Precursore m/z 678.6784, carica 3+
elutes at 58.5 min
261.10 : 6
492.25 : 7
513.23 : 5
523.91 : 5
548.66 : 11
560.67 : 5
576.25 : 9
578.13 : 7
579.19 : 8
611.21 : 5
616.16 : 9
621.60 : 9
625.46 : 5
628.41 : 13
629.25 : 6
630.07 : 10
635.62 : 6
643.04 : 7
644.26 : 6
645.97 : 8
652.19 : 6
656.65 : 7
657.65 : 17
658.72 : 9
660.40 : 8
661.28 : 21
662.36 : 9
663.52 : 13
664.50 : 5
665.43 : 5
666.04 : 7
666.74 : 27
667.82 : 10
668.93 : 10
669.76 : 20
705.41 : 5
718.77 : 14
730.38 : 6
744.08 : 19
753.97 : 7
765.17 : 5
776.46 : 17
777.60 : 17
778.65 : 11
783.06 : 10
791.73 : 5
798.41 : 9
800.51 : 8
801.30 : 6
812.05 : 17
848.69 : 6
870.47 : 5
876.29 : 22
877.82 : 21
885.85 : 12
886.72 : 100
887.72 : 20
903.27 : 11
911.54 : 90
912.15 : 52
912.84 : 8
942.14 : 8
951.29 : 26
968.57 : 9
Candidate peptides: {"VLAEDAGEVKFVAENAESR": "99%"}
Molecular formula: C87H140N24O32
Theoretical neutral mass: 2033.0065 Da
Error: +3.4 ppm
Bond coverage: 10 of 18
Source protein: Obscurin (Obscn, A2AAJ9)
Measured neutral mass: 2033.013 Da
Assignments:
ion	m/z
y(5)+	576.25
y(6)+	705.41
y(7)+	776.46
y(11)++	625.46
y(13)++	718.77
y(14)++	753.97
y(16)++	876.29
y(17)++	911.54
y(18)+++	645.97
b(12)++	630.07
b(17)++	886.72

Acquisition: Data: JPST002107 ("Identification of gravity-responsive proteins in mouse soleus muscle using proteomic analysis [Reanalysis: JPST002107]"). Species: Mus musculus. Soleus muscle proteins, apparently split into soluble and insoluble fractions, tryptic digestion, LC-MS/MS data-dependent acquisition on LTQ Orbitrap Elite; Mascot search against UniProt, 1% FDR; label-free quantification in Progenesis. Proteins were subjected to digestion with trypsin. Note that the data were acquired on LTQ Orbitrap Elite with CID fragmentation. Fragment tolerance: 0.5 m/z.